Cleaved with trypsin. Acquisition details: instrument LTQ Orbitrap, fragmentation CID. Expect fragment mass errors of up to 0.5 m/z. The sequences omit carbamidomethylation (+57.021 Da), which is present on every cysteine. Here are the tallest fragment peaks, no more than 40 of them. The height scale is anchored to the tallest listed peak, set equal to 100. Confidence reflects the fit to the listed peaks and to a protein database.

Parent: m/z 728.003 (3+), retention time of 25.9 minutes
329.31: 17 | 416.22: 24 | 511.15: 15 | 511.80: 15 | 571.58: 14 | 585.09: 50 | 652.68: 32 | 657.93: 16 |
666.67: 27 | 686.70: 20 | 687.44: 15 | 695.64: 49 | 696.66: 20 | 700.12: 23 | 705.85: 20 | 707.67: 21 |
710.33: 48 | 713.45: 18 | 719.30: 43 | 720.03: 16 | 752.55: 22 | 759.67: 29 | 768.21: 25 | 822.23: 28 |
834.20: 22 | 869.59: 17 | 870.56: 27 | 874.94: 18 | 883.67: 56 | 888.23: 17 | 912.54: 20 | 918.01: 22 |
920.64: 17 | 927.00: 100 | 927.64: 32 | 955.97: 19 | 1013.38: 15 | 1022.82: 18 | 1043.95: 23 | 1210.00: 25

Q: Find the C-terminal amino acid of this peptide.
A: Arginine, written R.

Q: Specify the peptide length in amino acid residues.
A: 19 amino acid residues.

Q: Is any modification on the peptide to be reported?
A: Yes. Reportable: oxidation on M1.

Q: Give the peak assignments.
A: 883.67 b15++, 585.09 b10++, 695.64 b12++, 927.64 b16++, 666.67 b11++, 416.22 y4, 834.20 b14++, 705.85 y13-H2O++, 955.97 b17++, 874.94 b15-H2O++, 329.31 y3, 657.93 y12++ or b11-H2O++, 511.80 b9-H2O++, 1013.38 y9, 571.58 y10++

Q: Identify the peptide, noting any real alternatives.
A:
1. M(ox)RYSISNTAEYGDYVSGPR: almost certain

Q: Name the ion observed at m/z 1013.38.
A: The identity of the m/z 1013.38 peak is y9: the last 9 residues (YGDYVSGPR), charge 1+.

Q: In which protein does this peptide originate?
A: Ketol-acid reductoisomerase (NADP(+)) (ilvC, A0A2T5IKW6), residues 246 to 264.

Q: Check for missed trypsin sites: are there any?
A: Missed cleavages: 1; C-terminal to R2.